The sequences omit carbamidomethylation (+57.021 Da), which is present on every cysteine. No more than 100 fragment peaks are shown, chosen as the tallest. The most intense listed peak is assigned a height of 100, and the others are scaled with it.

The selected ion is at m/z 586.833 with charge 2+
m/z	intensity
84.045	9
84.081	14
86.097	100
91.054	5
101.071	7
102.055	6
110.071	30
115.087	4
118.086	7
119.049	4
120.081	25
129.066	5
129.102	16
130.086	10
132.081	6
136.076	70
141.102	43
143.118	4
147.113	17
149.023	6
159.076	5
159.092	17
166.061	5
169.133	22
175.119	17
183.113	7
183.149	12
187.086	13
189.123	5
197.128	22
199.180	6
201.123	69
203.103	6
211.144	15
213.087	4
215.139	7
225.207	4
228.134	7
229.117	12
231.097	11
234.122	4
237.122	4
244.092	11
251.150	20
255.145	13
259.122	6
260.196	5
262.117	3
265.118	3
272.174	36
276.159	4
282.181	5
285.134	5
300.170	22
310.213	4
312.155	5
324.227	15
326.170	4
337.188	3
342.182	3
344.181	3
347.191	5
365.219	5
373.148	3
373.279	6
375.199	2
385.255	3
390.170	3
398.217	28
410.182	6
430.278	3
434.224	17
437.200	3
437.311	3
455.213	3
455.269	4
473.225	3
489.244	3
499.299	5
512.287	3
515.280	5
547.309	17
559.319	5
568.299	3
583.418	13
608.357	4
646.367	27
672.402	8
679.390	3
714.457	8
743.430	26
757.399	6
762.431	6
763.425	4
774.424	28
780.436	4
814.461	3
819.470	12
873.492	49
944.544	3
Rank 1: LWVQFNIPR (near certain)
Modified residues: none | Calculated mass: 1171.6502 Da | Matched intensity: 31% | Protein's organism: Schistosoma mansoni | Neutral mass: 1171.651 Da | Order taken from the database: L1-W2
Labelled peaks: 175.119 -> y1, 272.174 -> y2, 385.255 -> y3, 499.299 -> y4, 646.367 -> y5, 774.424 -> y6, 873.492 -> y7, 300.170 -> b2, 255.145 -> y2-NH3, 757.399 -> y6-NH3, 375.199 -> int VQF, 489.244 -> int VQFN, 84.045 -> Q-NH3 immonium, 86.097 -> L/I immonium, 101.071 -> Q immonium, 120.081 -> F immonium, 159.092 -> W immonium

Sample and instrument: The sample comes from Schistosoma mansoni. Experimental condition: material: male head; time: adult, 45 days after mouse infection; sex: male. The peptides come from proteins digested with trypsin.